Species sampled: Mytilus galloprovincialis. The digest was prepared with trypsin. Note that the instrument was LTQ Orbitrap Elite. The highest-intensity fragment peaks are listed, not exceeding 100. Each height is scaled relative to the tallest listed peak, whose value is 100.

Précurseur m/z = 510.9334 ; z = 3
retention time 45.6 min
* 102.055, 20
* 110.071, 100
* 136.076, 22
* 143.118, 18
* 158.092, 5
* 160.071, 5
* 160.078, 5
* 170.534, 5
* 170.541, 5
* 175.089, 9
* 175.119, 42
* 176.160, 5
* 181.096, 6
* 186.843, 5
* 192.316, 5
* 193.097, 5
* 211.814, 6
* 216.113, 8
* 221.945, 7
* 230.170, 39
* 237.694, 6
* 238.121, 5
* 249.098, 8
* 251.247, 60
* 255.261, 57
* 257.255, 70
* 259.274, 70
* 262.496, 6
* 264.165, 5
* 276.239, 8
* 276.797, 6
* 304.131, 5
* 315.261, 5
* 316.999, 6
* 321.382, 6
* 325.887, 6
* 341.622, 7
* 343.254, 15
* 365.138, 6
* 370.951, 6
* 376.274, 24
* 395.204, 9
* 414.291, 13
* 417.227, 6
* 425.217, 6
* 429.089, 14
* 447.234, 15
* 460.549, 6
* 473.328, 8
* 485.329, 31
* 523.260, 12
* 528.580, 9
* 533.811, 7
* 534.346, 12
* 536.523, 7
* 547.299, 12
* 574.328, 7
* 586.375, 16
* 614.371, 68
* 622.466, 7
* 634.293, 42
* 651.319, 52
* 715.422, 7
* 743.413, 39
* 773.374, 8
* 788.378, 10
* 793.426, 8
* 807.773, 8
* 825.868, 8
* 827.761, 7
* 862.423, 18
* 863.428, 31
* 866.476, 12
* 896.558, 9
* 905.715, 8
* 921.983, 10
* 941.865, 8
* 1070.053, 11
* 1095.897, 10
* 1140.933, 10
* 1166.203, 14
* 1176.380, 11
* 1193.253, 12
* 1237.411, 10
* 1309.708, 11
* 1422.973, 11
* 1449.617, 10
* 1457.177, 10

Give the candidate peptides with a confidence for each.
[TMT6plex]-LAAEEHQQGYR 0.99

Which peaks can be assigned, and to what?
* 110.071 = Imm-H
* 614.371 = b4
* 651.319 = y5
* 175.119 = y1
* 634.293 = y5-NH3
* 230.170 = intact tag
* 743.413 = b5
* 485.329 = b3
* 136.076 = Imm-Y
* 102.055 = Imm-E
* 586.375 = a4
* 343.254 = b1
* 414.291 = b2
* 523.260 = y4
* 788.378 = y6
* 395.204 = y3
* 715.422 = a5
* 158.092 = y1-NH3
* 315.261 = a1

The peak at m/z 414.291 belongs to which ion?
m/z 414.291 represents b2, namely the first 2 residues (LA), charge 1+.

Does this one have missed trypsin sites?
None were missed.